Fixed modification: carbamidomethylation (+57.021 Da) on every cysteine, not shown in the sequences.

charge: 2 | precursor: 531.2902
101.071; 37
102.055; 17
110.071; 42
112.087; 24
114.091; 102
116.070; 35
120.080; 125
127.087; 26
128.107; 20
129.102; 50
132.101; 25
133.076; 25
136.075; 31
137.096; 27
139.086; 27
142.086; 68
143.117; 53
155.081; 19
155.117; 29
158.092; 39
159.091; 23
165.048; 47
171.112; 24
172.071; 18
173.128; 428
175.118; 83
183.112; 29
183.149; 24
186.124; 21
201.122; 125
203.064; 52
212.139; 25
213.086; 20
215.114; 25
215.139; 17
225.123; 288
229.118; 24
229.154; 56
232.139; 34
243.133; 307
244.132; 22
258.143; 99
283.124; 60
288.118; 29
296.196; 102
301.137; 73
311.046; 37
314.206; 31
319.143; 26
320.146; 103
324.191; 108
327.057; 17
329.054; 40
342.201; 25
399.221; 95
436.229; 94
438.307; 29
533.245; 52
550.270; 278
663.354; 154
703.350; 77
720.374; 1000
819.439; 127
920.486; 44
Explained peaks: 175.118 = y1 +R; 232.139 = y2 +G; 436.229 = y4 +GF; 550.270 = y5 +N; 663.354 = y6 +I; 720.374 = y7 +G; 819.439 = y8 +V; 920.486 = y9 +T; 142.086 = b1 +(ac)-V; 243.133 = b2 +T; 342.201 = b3 +V; 399.221 = b4 +G; 158.092 = y1-NH3; 215.114 = y2-NH3; 533.245 = y5-NH3; 703.350 = y7-NH3; 225.123 = b2-H2O; 324.191 = b3-H2O; 114.091 = a1; 215.139 = a2; 314.206 = a3; 143.117 = int. GI-CO; 171.112 = int. GI; 172.071 = int. NG; 173.128 = int. TV-CO; 183.112 = int. TV-H2O; 201.122 = int. TV; 258.143 = int. TVG; 112.087 = immonium R-NH3; 120.080 = immonium F
Potential peptides:
1. (ac)-VTVGINGFGR, probability 99%
Calculated mass: 1060.5665 Da; Mass error: -0.7 ppm; Share of listed intensity explained: 76%; Cleavages seen: 8 of 9; Precursor neutral mass: 1060.566 Da

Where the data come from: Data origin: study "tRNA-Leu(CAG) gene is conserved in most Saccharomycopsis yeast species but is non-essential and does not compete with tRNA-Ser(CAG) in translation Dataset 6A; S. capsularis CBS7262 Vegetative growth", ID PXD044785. This sample is of Saccharomycopsis capsularis origin. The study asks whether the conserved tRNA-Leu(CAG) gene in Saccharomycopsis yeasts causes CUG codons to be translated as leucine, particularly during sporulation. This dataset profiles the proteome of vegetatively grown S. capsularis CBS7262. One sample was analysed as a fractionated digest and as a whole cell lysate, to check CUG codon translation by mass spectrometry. Recorded for this sample: strain: CBS7262; material: cells; time: vegetative growth, 3 days; medium: YPD agar. The proteins had been digested by trypsin. Mass spectrometer used: Q Exactive. The peak lists were processed by MaxQuant, which moves fragments of known charge to their 1+ m/z.